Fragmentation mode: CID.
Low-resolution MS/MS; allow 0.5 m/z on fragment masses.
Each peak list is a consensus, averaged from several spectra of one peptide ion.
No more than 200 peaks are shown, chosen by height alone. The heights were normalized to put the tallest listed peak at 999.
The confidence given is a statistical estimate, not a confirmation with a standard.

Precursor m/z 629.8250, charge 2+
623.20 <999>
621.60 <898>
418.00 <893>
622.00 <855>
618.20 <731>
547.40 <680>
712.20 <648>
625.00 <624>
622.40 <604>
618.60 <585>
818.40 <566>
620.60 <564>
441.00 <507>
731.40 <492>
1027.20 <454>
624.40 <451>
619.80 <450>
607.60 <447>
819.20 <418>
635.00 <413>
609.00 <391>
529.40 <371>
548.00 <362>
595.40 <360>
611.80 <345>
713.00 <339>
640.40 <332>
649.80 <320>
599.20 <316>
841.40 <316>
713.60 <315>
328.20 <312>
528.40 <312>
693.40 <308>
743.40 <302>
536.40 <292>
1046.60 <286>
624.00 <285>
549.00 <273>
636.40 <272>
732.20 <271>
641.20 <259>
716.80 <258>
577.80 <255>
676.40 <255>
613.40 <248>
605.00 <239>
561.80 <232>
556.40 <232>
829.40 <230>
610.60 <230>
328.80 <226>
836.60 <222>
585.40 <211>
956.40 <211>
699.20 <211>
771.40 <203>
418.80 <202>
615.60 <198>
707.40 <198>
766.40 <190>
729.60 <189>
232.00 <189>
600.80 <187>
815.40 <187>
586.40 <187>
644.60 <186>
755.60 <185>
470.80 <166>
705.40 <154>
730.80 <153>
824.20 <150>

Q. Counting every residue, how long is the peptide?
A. 11 residues in total.

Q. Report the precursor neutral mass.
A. 1257.635 Da = 2 × (m/z − 1.00728).

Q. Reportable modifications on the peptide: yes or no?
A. Yes, it carries acetylation on the N-terminus.

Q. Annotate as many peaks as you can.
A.
- y2 +GR, 232.00
- y3 +W, 418.00
- y4 +E, 547.40
- y5 +A, 618.20
- y6 +L, 731.40
- y7 +S, 818.40
- y9 +DI, 1046.60
- b3 +[Acetyl]-VAD, 328.20
- b4 +I, 441.00
- b7 +SLA, 712.20
- b8 +E, 841.40
- p-H2O^2+, 620.60

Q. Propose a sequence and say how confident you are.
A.
1. [Acetyl]-VADISLAEWGR 99%

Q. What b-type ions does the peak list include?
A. b3, b4, b7 and b8.

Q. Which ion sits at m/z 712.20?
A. The peak at m/z 712.20 comes from b7, that is, the first 7 residues (VADISLA), charge 1+.

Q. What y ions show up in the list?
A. y2, y3, y4, y5, y6, y7 and y9.